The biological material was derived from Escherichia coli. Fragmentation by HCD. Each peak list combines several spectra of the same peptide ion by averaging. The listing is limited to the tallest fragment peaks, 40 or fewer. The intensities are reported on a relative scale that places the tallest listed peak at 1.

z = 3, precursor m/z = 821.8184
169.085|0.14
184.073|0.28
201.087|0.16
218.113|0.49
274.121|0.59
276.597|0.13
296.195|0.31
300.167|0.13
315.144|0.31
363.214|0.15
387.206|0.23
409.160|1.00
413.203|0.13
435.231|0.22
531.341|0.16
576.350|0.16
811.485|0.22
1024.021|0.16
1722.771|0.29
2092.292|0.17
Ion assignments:
218.11,y2
274.12,b2
387.21,b3
811.49,b7
201.09,y2-17
Best hit: IC[Carbamidomethyl]LPLTLINLLVTAAVILWQAQ (60%); or anything else (40%)